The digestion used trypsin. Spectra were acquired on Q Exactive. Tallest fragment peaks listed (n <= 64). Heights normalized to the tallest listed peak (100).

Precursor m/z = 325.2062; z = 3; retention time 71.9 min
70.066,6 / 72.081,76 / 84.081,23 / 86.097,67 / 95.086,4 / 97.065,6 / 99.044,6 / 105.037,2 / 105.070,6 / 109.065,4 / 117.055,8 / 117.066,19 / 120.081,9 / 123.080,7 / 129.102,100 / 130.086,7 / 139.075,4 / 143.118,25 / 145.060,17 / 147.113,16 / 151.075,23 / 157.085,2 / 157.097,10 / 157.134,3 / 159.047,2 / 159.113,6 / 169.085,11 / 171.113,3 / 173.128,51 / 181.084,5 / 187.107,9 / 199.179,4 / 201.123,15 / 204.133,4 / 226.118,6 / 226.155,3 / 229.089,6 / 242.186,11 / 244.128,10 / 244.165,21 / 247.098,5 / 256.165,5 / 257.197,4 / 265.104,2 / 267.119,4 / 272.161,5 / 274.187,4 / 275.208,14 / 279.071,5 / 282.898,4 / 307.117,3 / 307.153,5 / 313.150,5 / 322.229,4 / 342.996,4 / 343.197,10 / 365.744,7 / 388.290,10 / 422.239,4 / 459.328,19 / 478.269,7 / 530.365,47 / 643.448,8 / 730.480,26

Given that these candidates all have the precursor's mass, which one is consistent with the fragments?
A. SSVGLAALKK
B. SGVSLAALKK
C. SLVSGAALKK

B

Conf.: 0.99
Assigned peaks: 147.113: y1 | 275.208: y2 | 388.290: y3 | 459.328: y4 | 530.365: y5 | 643.448: y6 | 322.229: y6^2 | 730.480: y7 | 365.744: y7^2 | 244.165: y7^3 | 145.060: b2 | 244.128: b3 | 129.102: y1-18 | 130.086: y1-17 | 257.197: y2-18 | 226.118: b3-18 | 313.150: b4-18 | 117.066: a2 | 157.097: GV internal | 159.113: VS-28 internal | 173.128: SL-28 internal | 187.107: VS internal | 201.123: SL internal | 242.186: LK internal | 256.165: LAA internal | 272.161: SLA internal | 343.197: SLAA internal | 72.081: imm. V | 84.081: imm. K-17 | 86.097: imm. L/I